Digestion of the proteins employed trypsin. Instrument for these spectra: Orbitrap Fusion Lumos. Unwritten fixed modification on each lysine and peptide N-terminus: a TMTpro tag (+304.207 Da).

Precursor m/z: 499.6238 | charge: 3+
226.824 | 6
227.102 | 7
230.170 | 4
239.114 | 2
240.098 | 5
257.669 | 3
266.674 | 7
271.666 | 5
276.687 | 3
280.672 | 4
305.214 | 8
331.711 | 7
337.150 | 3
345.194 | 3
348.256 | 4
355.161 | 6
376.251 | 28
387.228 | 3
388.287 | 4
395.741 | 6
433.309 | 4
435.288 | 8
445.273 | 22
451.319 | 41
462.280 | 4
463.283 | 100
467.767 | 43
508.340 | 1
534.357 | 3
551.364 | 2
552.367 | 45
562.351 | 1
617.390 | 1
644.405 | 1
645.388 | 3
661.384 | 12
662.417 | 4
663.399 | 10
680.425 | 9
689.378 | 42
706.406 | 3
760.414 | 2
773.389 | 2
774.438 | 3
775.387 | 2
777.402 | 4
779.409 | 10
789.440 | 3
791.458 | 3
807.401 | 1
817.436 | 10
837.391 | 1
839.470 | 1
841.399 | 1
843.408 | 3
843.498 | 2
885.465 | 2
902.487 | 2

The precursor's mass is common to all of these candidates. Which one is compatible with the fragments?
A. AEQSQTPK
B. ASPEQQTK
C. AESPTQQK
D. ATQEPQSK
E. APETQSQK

Answer B: ASPEQQTK.

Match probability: 99%
Matched peaks: int(PE) 227.102; y2 2+ 276.687; whole tag 305.214; y3-H2O 2+ 331.711; int(PEQ-H2O) 337.150; a1 348.256; int(PEQ) 355.161; b1 376.251; y4-H2O 2+ 395.741; y1-H2O 433.309; a2 435.288; b2-H2O 445.273; y1 451.319; b2 463.283; y2-H2O 534.357; y2 552.367; a4 661.384; y3-H2O 662.417; y3-NH3 663.399; y3 680.425; b4 689.378; a5 789.440; y4-NH3 791.458; b5 817.436